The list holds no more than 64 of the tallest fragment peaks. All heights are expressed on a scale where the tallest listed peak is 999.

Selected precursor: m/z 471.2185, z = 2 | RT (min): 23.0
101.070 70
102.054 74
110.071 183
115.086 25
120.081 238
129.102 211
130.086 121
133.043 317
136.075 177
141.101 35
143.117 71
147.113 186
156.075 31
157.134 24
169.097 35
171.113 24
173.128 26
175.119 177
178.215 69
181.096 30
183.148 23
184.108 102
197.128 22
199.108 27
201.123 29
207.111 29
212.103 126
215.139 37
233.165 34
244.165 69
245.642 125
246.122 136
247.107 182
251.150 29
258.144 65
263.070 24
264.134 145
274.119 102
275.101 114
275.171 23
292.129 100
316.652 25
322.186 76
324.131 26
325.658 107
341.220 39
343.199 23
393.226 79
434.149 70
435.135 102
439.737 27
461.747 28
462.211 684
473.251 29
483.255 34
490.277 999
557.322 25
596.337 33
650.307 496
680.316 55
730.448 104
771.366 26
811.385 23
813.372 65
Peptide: QYC[Carbamidomethyl]PAFR (almost certain)
Molecular formula: C42H60N12O11S | Calculated monoisotopic mass: 940.4225 Da | Error: -0.1 ppm | Matched intensity: 63% | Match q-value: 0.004 | Termini: one end was not made by the enzyme
Annotation:
- a_1, 101.070
- F immonium, 120.081
- C(cam) immonium, 133.043
- Y immonium, 136.075
- internal-PA-CO, 141.101
- internal-PA, 169.097
- y_1, 175.119
- y_4(2+), 245.642
- a_2, 264.134
- b_2-H2O, 274.119
- b_2-NH3, 275.101
- b_2, 292.129
- y_2, 322.186
- y_5(2+), 325.658
- y_3, 393.226
- b_3-H2O, 434.149
- b_3-NH3, 435.135
- precursor-H2O(2+), 462.211
- y_4-NH3, 473.251
- y_4, 490.277
- y_5, 650.307
- y_6, 813.372

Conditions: Conditions of this sample: run type: standard; material: synthetic tryptic peptide pool. Acquisition details: instrument Orbitrap Fusion ETD, fragmentation HCD. These are synthetic peptides, not a digest.